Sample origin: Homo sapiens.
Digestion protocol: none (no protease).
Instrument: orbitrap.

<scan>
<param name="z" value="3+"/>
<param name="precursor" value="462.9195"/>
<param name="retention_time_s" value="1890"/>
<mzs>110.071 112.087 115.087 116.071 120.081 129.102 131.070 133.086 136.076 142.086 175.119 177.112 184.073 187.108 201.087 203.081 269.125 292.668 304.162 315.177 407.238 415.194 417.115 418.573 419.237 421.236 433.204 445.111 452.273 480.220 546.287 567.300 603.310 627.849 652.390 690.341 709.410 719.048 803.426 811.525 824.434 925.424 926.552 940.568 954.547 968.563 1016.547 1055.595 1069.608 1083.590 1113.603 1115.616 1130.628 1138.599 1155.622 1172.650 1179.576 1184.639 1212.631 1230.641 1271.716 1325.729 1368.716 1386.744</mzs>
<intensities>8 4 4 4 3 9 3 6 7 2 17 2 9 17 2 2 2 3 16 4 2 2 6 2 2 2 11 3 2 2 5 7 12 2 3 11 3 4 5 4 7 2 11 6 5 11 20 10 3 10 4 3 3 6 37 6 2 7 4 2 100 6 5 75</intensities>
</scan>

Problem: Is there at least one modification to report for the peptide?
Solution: None.

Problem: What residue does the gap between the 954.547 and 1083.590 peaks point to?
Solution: Observed 129.043, residue mass 129.043, matched to glutamate (E).

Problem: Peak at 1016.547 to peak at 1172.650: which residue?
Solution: Gap: 156.103 | Match: arginine (R) | Residue mass: 156.101

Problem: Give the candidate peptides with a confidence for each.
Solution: DVRGRLSGIEER
Match probability: 0.99
Lower-ranked matches: none

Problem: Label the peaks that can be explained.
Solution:
112.087,imm(R-NH3)
175.119,y1
187.108,a2
292.668,b5++
304.162,y2
415.194,y3-H2O
421.236,b8++
433.204,y3
546.287,y4
567.300,b5-NH3
603.310,y5
627.849,y11-NH3++
690.341,y6
803.426,y7
824.434,b8-NH3
926.552,a9
954.547,b9
1016.547,y9
1055.595,a10
1083.590,b10
1155.622,y10-NH3
1172.650,y10
1184.639,a11
1212.631,b11
1271.716,y11
1386.744,precursor